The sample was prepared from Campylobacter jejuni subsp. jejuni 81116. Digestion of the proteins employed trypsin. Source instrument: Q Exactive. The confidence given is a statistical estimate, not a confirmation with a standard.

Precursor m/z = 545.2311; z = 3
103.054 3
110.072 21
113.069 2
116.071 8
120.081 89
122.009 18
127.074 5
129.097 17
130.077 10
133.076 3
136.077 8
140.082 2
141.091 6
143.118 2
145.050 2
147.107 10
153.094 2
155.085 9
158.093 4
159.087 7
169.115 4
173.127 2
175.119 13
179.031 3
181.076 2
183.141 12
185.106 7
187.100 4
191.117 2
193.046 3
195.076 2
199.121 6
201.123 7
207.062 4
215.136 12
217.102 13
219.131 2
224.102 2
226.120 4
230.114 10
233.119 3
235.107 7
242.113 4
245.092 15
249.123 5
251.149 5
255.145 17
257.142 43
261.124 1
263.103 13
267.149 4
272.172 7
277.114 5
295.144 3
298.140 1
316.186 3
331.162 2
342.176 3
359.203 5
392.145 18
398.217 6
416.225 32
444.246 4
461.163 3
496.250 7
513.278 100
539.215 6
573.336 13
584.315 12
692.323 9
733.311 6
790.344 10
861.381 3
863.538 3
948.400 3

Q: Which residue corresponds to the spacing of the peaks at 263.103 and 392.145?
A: The spacing of 129.042 matches glutamate (E), whose residue mass is 129.043.

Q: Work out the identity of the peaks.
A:
175.12 → y1
272.17 → y2
359.20 → y3
416.23 → y4
513.28 → y5
257.14 → y5²⁺
584.32 → y6
733.31 → y7
948.40 → y10
263.10 → b2
392.15 → b3
539.22 → b4
158.09 → y1-NH3
255.15 → y2-NH3
342.18 → y3-NH3
398.22 → y4-H2O
496.25 → y5-NH3
245.09 → b2-H2O
235.11 → a2
224.10 → internal-PGS-H2O
226.12 → internal-APG
242.11 → internal-PGS
267.15 → internal-FF-CO
295.14 → internal-FF
120.08 → imm. F

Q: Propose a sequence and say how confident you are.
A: {"FDEFFSAGC(+45.99)APGSPR": "confident"}

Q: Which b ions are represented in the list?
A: b2, b3 and b4.

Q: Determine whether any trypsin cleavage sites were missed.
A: The peptide contains none.

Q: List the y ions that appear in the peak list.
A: y1, y2, y3, y4, y5, y6, y7 and y10.

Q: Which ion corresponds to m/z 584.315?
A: The peak at m/z 584.315 comes from y6, that is, the last 6 residues (APGSPR), charge 1+.